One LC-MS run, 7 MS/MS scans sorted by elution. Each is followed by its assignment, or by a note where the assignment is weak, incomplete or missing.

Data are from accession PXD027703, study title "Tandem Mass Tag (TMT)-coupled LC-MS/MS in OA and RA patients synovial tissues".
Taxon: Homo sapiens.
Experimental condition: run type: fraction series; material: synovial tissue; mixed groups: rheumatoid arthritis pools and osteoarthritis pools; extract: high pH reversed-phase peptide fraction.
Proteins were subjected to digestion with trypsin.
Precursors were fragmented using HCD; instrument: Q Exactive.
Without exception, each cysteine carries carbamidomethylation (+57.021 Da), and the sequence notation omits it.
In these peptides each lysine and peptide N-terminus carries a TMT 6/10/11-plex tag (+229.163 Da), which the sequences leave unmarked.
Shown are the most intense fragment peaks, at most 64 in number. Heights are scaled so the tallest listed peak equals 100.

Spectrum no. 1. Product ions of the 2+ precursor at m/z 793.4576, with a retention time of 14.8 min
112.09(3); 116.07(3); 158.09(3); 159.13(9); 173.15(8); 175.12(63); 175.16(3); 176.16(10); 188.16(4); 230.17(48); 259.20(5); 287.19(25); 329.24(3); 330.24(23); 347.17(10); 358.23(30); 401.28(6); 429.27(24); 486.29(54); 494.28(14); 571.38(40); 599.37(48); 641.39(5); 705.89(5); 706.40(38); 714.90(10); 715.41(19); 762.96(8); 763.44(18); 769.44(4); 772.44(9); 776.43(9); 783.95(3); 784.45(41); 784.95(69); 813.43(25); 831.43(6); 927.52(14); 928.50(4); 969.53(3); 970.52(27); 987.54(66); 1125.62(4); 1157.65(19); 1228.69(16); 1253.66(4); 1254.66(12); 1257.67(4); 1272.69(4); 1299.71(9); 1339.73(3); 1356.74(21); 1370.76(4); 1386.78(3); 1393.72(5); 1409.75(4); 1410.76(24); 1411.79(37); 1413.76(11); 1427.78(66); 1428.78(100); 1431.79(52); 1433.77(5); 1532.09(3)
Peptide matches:
1) GAAGLP[Oxidation]GP[Oxidation]KGDR (confidence 0.75)
Peak annotations:
112.09(3) immonium R-NH3; 116.07(3) unassigned; 158.09(3) y1-NH3; 159.13(9) unassigned; 173.15(8) unassigned; 175.12(63) y1; 175.16(3) unassigned; 176.16(10) unassigned; 188.16(4) unassigned; 230.17(48) tag ion; 259.20(5) a1; 287.19(25) b1; 329.24(3) unassigned; 330.24(23) a2; 347.17(10) y3; 358.23(30) b2; 401.28(6) unassigned; 429.27(24) b3; 486.29(54) b4; 494.28(14) y7++; 571.38(40) a5; 599.37(48) b5; 641.39(5) unassigned; 705.89(5) unassigned; 706.40(38) b11++; 714.90(10) unassigned; 715.41(19) unassigned; 762.96(8) unassigned; 763.44(18) unassigned; 769.44(4) b7; 772.44(9) unassigned; 776.43(9) unassigned; 783.95(3) unassigned; 784.45(41) precursor-H2O++; 784.95(69) precursor-NH3++; 813.43(25) int P[Oxidation]GP[Oxidation]KGD; 831.43(6) unassigned; 927.52(14) unassigned; 928.50(4) unassigned; 969.53(3) y7-H2O; 970.52(27) y7-NH3; 987.54(66) y7; 1125.62(4) unassigned; 1157.65(19) y9; 1228.69(16) y10; 1253.66(4) unassigned; 1254.66(12) unassigned; 1257.67(4) unassigned; 1272.69(4) unassigned; 1299.71(9) y11; 1339.73(3) unassigned; 1356.74(21) unassigned; 1370.76(4) unassigned; 1386.78(3) unassigned; 1393.72(5) unassigned; 1409.75(4) unassigned; 1410.76(24) unassigned; 1411.79(37) b11; 1413.76(11) unassigned; 1427.78(66) unassigned; 1428.78(100) unassigned; 1431.79(52) unassigned; 1433.77(5) unassigned; 1532.09(3) unassigned

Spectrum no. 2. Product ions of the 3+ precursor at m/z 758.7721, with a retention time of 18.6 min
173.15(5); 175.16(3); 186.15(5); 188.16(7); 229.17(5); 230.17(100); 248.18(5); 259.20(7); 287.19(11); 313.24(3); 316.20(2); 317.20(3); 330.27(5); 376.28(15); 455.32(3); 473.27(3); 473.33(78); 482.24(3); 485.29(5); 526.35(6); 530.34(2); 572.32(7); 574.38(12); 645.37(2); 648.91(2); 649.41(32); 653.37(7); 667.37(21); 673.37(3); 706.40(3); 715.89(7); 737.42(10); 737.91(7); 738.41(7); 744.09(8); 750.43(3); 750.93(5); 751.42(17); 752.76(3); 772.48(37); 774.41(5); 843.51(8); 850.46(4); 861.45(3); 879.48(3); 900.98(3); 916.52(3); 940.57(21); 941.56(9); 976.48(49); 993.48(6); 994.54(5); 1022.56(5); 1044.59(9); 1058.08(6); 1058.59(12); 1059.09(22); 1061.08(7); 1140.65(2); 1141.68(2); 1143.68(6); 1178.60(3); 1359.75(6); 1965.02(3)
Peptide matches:
1) GPTSTTSDKPAPTTPK as its M+1 isotope (confidence 0.99)
Backbone bonds with an ion: 13 of 15
Order taken from the database: P2-T3, P12-T13
Peak annotations:
173.15(5) unassigned; 175.16(3) unassigned; 186.15(5) unassigned; 188.16(7) unassigned; 229.17(5) unassigned; 230.17(100) tag ion; 248.18(5) unassigned; 259.20(7) a1; 287.19(11) b1; 313.24(3) unassigned; 316.20(2) unassigned; 317.20(3) unassigned; 330.27(5) unassigned; 376.28(15) y1; 455.32(3) y2-H2O; 473.27(3) unassigned; 473.33(78) y2; 482.24(3) unassigned; 485.29(5) b3; 526.35(6) int KPA; 530.34(2) unassigned; 572.32(7) b4; 574.38(12) y3; 645.37(2) unassigned; 648.91(2) unassigned; 649.41(32) y8++; 653.37(7) unassigned; 667.37(21) b9++; 673.37(3) b5; 706.40(3) unassigned; 715.89(7) b10++; 737.42(10) unassigned; 737.91(7) unassigned; 738.41(7) unassigned; 744.09(8) unassigned; 750.43(3) y10++; 750.93(5) y10++ isotope; 751.42(17) b11++; 752.76(3) precursor-NH3+++; 772.48(37) y5; 774.41(5) b6; 843.51(8) y6; 850.46(4) b13++; 861.45(3) b7; 879.48(3) unassigned; 900.98(3) b14++; 916.52(3) unassigned; 940.57(21) y7; 941.56(9) unassigned; 976.48(49) b8; 993.48(6) unassigned; 994.54(5) unassigned; 1022.56(5) unassigned; 1044.59(9) unassigned; 1058.08(6) unassigned; 1058.59(12) unassigned; 1059.09(22) unassigned; 1061.08(7) unassigned; 1140.65(2) unassigned; 1141.68(2) unassigned; 1143.68(6) unassigned; 1178.60(3) unassigned; 1359.75(6) unassigned; 1965.02(3) unassigned

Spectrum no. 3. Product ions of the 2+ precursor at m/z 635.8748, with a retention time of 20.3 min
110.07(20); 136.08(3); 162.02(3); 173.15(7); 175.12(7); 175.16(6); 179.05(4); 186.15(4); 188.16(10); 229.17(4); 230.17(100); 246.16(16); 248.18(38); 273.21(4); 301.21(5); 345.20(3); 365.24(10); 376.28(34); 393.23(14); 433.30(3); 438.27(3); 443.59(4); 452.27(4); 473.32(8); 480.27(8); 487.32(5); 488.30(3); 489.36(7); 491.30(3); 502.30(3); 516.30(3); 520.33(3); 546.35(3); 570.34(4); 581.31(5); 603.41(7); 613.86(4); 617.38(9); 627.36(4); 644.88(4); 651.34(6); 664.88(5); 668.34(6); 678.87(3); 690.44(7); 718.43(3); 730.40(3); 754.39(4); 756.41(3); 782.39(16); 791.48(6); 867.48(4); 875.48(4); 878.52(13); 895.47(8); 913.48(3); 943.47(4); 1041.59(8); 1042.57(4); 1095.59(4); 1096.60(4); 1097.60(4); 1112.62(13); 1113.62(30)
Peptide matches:
1) YSTSNIK (confidence 0.99)
Precursor error: +1.3 ppm
Backbone bonds with an ion: 6 of 6
Peptide ends: one end was not made by the enzyme
Order taken from the database: none
Peak annotations:
110.07(20) unassigned; 136.08(3) immonium Y; 162.02(3) unassigned; 173.15(7) unassigned; 175.12(7) unassigned; 175.16(6) unassigned; 179.05(4) unassigned; 186.15(4) unassigned; 188.16(10) unassigned; 229.17(4) unassigned; 230.17(100) tag ion; 246.16(16) unassigned; 248.18(38) unassigned; 273.21(4) unassigned; 301.21(5) unassigned; 345.20(3) unassigned; 365.24(10) a1; 376.28(34) y1; 393.23(14) b1; 433.30(3) unassigned; 438.27(3) unassigned; 443.59(4) unassigned; 452.27(4) a2; 473.32(8) unassigned; 480.27(8) b2; 487.32(5) unassigned; 488.30(3) unassigned; 489.36(7) y2; 491.30(3) unassigned; 502.30(3) unassigned; 516.30(3) unassigned; 520.33(3) unassigned; 546.35(3) unassigned; 570.34(4) unassigned; 581.31(5) b3; 603.41(7) y3; 613.86(4) unassigned; 617.38(9) unassigned; 627.36(4) precursor-NH3++; 644.88(4) unassigned; 651.34(6) unassigned; 664.88(5) unassigned; 668.34(6) b4; 678.87(3) unassigned; 690.44(7) y4; 718.43(3) unassigned; 730.40(3) unassigned; 754.39(4) a5; 756.41(3) unassigned; 782.39(16) b5; 791.48(6) y5; 867.48(4) a6; 875.48(4) unassigned; 878.52(13) y6; 895.47(8) b6; 913.48(3) unassigned; 943.47(4) unassigned; 1041.59(8) unassigned; 1042.57(4) unassigned; 1095.59(4) unassigned; 1096.60(4) unassigned; 1097.60(4) unassigned; 1112.62(13) unassigned; 1113.62(30) unassigned

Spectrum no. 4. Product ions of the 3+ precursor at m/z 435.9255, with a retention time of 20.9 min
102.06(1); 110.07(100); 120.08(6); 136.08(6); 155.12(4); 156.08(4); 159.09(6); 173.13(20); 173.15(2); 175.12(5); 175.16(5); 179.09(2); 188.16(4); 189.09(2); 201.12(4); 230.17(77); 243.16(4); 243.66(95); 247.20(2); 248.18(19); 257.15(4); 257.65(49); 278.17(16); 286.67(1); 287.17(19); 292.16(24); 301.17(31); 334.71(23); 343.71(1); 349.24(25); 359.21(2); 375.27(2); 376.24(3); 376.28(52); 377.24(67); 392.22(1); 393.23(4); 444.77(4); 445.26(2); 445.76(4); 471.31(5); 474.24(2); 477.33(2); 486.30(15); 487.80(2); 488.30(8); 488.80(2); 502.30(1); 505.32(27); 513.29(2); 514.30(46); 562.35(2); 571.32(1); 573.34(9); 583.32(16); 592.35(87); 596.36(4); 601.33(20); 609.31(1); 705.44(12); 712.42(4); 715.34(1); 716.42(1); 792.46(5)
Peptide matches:
1) FHSLSEK (confidence 0.99)
Precursor error: +4.0 ppm
Backbone bonds with an ion: 6 of 6
Peptide ends: one end was not made by the enzyme
Order taken from the database: none
Peak annotations:
102.06(1) immonium E; 110.07(100) immonium H; 120.08(6) immonium F; 136.08(6) unassigned; 155.12(4) unassigned; 156.08(4) unassigned; 159.09(6) unassigned; 173.13(20) int SL-CO; 173.15(2) unassigned; 175.12(5) unassigned; 175.16(5) unassigned; 179.09(2) unassigned; 188.16(4) unassigned; 189.09(2) unassigned; 201.12(4) int SL; 230.17(77) tag ion; 243.16(4) unassigned; 243.66(95) unassigned; 247.20(2) unassigned; 248.18(19) unassigned; 257.15(4) unassigned; 257.65(49) b2++; 278.17(16) unassigned; 286.67(1) unassigned; 287.17(19) unassigned; 292.16(24) b3-H2O++; 301.17(31) b3++; 334.71(23) unassigned; 343.71(1) unassigned; 349.24(25) a1; 359.21(2) unassigned; 375.27(2) unassigned; 376.24(3) unassigned; 376.28(52) y1; 377.24(67) b1; 392.22(1) b5-H2O++; 393.23(4) unassigned; 444.77(4) unassigned; 445.26(2) unassigned; 445.76(4) unassigned; 471.31(5) unassigned; 474.24(2) unassigned; 477.33(2) unassigned; 486.30(15) a2; 487.80(2) unassigned; 488.30(8) unassigned; 488.80(2) unassigned; 502.30(1) unassigned; 505.32(27) y2; 513.29(2) unassigned; 514.30(46) b2; 562.35(2) unassigned; 571.32(1) unassigned; 573.34(9) a3; 583.32(16) b3-H2O; 592.35(87) y3; 596.36(4) unassigned; 601.33(20) b3; 609.31(1) unassigned; 705.44(12) y4; 712.42(4) unassigned; 715.34(1) unassigned; 716.42(1) unassigned; 792.46(5) unassigned

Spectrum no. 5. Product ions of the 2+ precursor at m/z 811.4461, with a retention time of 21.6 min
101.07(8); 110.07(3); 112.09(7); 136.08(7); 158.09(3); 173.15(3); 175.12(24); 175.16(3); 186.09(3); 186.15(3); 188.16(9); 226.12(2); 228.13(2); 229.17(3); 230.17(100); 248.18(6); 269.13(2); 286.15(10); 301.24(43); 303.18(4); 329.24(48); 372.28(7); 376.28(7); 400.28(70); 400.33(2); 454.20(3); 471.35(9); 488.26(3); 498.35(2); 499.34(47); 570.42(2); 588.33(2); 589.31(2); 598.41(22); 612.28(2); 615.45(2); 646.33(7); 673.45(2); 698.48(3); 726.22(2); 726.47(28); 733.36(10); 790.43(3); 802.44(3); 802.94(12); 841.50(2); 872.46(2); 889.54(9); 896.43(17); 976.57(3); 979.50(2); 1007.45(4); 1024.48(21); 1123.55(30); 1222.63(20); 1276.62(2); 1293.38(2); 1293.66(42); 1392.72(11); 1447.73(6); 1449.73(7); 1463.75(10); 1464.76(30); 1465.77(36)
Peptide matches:
1) VAVVQYSGTGQQR (confidence 0.99)
Precursor error: -0.6 ppm
Backbone bonds with an ion: 11 of 12
Order taken from the database: G10-Q11
Peak annotations:
101.07(8) immonium Q; 110.07(3) unassigned; 112.09(7) immonium R-NH3; 136.08(7) immonium Y; 158.09(3) y1-NH3; 173.15(3) unassigned; 175.12(24) y1; 175.16(3) unassigned; 186.09(3) int GQ; 186.15(3) unassigned; 188.16(9) unassigned; 226.12(2) unassigned; 228.13(2) int VQ; 229.17(3) unassigned; 230.17(100) tag ion; 248.18(6) unassigned; 269.13(2) unassigned; 286.15(10) y2-NH3; 301.24(43) a1; 303.18(4) y2; 329.24(48) b1; 372.28(7) a2; 376.28(7) unassigned; 400.28(70) b2; 400.33(2) unassigned; 454.20(3) unassigned; 471.35(9) a3; 488.26(3) y4; 498.35(2) unassigned; 499.34(47) b3; 570.42(2) a4; 588.33(2) unassigned; 589.31(2) y5; 598.41(22) b4; 612.28(2) unassigned; 615.45(2) unassigned; 646.33(7) y6; 673.45(2) unassigned; 698.48(3) a5; 726.22(2) unassigned; 726.47(28) b5; 733.36(10) y7; 790.43(3) unassigned; 802.44(3) precursor-H2O++; 802.94(12) precursor-NH3++; 841.50(2) unassigned; 872.46(2) unassigned; 889.54(9) b6; 896.43(17) y8; 976.57(3) b7; 979.50(2) unassigned; 1007.45(4) y9-NH3; 1024.48(21) y9; 1123.55(30) y10; 1222.63(20) y11; 1276.62(2) y12-NH3; 1293.38(2) unassigned; 1293.66(42) y12; 1392.72(11) unassigned; 1447.73(6) unassigned; 1449.73(7) unassigned; 1463.75(10) unassigned; 1464.76(30) unassigned; 1465.77(36) unassigned

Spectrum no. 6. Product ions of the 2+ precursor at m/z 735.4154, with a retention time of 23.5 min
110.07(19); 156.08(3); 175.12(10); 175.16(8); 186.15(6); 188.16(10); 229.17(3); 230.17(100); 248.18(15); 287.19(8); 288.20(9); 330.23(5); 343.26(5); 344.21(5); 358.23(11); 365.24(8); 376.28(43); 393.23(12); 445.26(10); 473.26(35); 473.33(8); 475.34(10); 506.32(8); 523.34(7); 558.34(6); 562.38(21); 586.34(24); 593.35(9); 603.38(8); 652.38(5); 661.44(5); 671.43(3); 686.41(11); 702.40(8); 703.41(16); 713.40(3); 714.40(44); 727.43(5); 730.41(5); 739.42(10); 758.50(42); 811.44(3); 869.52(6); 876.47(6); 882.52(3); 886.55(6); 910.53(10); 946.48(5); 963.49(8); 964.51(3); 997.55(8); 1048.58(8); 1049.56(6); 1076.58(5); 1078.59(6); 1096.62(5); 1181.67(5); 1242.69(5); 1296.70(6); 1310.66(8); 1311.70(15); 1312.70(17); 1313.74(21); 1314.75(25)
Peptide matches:
1) YLSHSEFK as its M+1 isotope (confidence 0.99)
Backbone bonds with an ion: 7 of 7
Order taken from the database: none
Peak annotations:
110.07(19) immonium H; 156.08(3) unassigned; 175.12(10) unassigned; 175.16(8) unassigned; 186.15(6) unassigned; 188.16(10) unassigned; 229.17(3) unassigned; 230.17(100) tag ion; 248.18(15) unassigned; 287.19(8) unassigned; 288.20(9) unassigned; 330.23(5) unassigned; 343.26(5) unassigned; 344.21(5) unassigned; 358.23(11) unassigned; 365.24(8) a1; 376.28(43) y1; 393.23(12) b1; 445.26(10) unassigned; 473.26(35) y6-H2O++; 473.33(8) unassigned; 475.34(10) unassigned; 506.32(8) b2; 523.34(7) y2; 558.34(6) unassigned; 562.38(21) unassigned; 586.34(24) unassigned; 593.35(9) b3; 603.38(8) unassigned; 652.38(5) y3; 661.44(5) unassigned; 671.43(3) unassigned; 686.41(11) unassigned; 702.40(8) unassigned; 703.41(16) unassigned; 713.40(3) unassigned; 714.40(44) unassigned; 727.43(5) unassigned; 730.41(5) b4; 739.42(10) y4; 758.50(42) unassigned; 811.44(3) unassigned; 869.52(6) unassigned; 876.47(6) y5; 882.52(3) unassigned; 886.55(6) unassigned; 910.53(10) unassigned; 946.48(5) b6; 963.49(8) unassigned; 964.51(3) unassigned; 997.55(8) unassigned; 1048.58(8) unassigned; 1049.56(6) unassigned; 1076.58(5) unassigned; 1078.59(6) unassigned; 1096.62(5) unassigned; 1181.67(5) unassigned; 1242.69(5) unassigned; 1296.70(6) unassigned; 1310.66(8) unassigned; 1311.70(15) unassigned; 1312.70(17) unassigned; 1313.74(21) unassigned; 1314.75(25) unassigned

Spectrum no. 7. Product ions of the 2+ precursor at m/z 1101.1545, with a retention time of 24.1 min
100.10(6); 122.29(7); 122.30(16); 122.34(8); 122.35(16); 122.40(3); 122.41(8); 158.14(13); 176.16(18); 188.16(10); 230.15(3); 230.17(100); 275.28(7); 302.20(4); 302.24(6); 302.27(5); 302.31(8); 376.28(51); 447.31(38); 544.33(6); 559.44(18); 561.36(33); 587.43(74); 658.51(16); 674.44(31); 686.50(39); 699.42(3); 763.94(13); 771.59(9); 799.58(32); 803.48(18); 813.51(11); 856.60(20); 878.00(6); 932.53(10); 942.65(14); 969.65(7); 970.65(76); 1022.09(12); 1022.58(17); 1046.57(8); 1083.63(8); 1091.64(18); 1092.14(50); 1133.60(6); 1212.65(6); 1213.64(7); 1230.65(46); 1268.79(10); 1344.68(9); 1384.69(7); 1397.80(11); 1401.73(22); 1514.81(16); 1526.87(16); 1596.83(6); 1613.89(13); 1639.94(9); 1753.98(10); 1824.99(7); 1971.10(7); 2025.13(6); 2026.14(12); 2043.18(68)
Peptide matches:
1) KVLGNPSNEELNAK as its M+1 isotope (confidence 0.99)
Backbone bonds with an ion: 13 of 13
Order taken from the database: none
Peak annotations:
100.10(6) unassigned; 122.29(7) unassigned; 122.30(16) unassigned; 122.34(8) unassigned; 122.35(16) unassigned; 122.40(3) unassigned; 122.41(8) unassigned; 158.14(13) unassigned; 176.16(18) unassigned; 188.16(10) unassigned; 230.15(3) unassigned; 230.17(100) tag ion; 275.28(7) unassigned; 302.20(4) unassigned; 302.24(6) unassigned; 302.27(5) unassigned; 302.31(8) unassigned; 376.28(51) y1; 447.31(38) y2; 544.33(6) y3-NH3; 559.44(18) a1; 561.36(33) y3; 587.43(74) b1; 658.51(16) a2; 674.44(31) y4; 686.50(39) b2; 699.42(3) b9++; 763.94(13) b10++; 771.59(9) a3; 799.58(32) b3; 803.48(18) y5; 813.51(11) unassigned; 856.60(20) b4; 878.00(6) unassigned; 932.53(10) y6; 942.65(14) a5; 969.65(7) unassigned; 970.65(76) b5; 1022.09(12) unassigned; 1022.58(17) unassigned; 1046.57(8) y7; 1083.63(8) unassigned; 1091.64(18) precursor-H2O++; 1092.14(50) precursor-NH3++; 1133.60(6) y8; 1212.65(6) y9-H2O; 1213.64(7) y9-NH3; 1230.65(46) y9; 1268.79(10) b8; 1344.68(9) y10; 1384.69(7) y11-NH3; 1397.80(11) b9; 1401.73(22) y11; 1514.81(16) y12; 1526.87(16) b10; 1596.83(6) y13-NH3; 1613.89(13) y13; 1639.94(9) b11; 1753.98(10) b12; 1824.99(7) unassigned; 1971.10(7) unassigned; 2025.13(6) unassigned; 2026.14(12) unassigned; 2043.18(68) unassigned